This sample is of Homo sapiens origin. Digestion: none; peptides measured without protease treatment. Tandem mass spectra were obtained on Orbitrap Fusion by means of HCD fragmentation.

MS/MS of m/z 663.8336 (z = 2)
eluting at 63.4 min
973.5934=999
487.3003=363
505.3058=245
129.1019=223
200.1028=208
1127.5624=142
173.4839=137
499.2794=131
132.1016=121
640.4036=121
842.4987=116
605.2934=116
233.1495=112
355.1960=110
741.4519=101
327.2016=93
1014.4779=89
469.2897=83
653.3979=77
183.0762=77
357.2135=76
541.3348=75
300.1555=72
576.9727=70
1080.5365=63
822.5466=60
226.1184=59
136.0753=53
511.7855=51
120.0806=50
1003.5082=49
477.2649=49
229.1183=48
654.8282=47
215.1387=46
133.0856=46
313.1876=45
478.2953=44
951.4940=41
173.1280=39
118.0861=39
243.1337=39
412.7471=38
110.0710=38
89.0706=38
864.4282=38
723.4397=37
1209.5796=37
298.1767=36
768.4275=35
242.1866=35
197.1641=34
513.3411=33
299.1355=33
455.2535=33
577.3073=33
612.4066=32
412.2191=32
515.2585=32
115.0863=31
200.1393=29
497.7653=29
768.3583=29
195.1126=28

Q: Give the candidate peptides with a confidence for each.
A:
1) AQIEAKFYEEV - secure

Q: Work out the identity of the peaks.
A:
- y1, 118.0861
- Imm-F, 120.0806
- Imm-Y, 136.0753
- b2-17, 183.0762
- b2, 200.1028
- y2-18, 229.1183
- b3, 313.1876
- b10^2, 605.2934
- parent-18^2, 654.8282
- b8, 951.4940
- y8, 1014.4779
- b9, 1080.5365
- y9, 1127.5624
- b10, 1209.5796

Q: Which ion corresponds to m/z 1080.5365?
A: Peak m/z 1080.5365 -> b9: the first 9 residues (AQIEAKFYE), charge 1+.

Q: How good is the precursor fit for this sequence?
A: The theoretical value, m/z 663.8324, yields a relative error of +1.7 ppm.

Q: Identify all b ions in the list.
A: b2, b3, b8, b9 and b10.

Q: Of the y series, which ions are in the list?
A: y1, y8 and y9.